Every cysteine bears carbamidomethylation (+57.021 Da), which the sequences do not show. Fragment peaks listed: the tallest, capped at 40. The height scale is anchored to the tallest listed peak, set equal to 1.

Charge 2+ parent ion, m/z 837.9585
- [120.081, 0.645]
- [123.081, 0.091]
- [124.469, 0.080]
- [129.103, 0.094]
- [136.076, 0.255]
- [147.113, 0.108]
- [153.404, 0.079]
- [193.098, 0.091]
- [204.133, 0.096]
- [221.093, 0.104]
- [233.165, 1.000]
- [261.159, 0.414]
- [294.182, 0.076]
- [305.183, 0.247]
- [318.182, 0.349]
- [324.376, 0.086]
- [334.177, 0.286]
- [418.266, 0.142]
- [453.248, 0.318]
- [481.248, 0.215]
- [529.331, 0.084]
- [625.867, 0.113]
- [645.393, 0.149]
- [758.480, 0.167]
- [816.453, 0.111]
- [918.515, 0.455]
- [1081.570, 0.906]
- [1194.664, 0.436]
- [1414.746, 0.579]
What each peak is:
233.165	a2
1081.570	y9
120.081	imm F
1414.746	y12
918.515	y8
1194.664	y10
261.159	b2
318.182	b3
453.248	a4
334.177	int IGY
136.076	imm Y
305.183	y3
481.248	b4
758.480	y7
645.393	y6
418.266	y4
147.113	y1
221.093	int GY
204.133	y2
129.103	y1-H2O
193.098	int GY-CO
Top hit: FIGYLYCLNLLTGK
Estimated probability: 90%
Theoretical neutral mass: 1673.8851 Da; Mass error: +10.4 ppm; Intensity explained: 91%; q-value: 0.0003; Protein match: Eukaryotic initiation factor 4F subunit p130 (TIF4632, P39936); Protein positions: 709-722; Residues the ladder does not order: F1-I2, N9-L10

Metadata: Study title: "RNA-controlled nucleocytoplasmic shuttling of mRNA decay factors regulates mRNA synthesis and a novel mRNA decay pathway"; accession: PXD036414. The biological material was derived from Saccharomyces cerevisiae. FLAG-tagged Xrn1 interactome affinity purified from yeast, separated by SDS-PAGE, in-gel trypsin digestion, LC-MS/MS on Q Exactive. Conditions of this sample: treatment: anti-FLAG pull-down (bait Xrn1-FLAG); extract: SDS-PAGE in-gel tryptic digest. Cleavage enzyme: trypsin. The instrument was Q Exactive, and the fragmentation method was HCD.